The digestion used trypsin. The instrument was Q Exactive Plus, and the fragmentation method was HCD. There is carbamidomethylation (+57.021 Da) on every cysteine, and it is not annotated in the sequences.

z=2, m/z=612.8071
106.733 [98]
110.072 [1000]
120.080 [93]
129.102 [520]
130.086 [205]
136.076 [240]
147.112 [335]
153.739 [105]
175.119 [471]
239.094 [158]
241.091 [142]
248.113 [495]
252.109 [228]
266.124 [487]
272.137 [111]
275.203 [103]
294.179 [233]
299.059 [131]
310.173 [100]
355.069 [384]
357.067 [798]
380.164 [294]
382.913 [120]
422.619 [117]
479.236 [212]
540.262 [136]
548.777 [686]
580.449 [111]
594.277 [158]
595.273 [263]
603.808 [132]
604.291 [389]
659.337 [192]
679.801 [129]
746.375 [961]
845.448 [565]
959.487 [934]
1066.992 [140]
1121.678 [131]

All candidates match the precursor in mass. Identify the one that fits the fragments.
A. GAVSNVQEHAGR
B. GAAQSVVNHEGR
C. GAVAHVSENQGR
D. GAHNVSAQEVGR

Option D. Matched b and y ions per candidate: 2 for A, 2 for B, 2 for C and 9 for D.

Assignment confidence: 99%
Fragment assignments:
H immonium: 110.072
y1: 175.119
b3-18: 248.113
internal HN: 252.109
b3: 266.124
b4: 380.164
b5: 479.236
y10-17^2+: 540.262
y10^2+: 548.777
prec-18^2+: 603.808
prec-17^2+: 604.291
y6: 659.337
y7: 746.375
y8: 845.448
y9: 959.487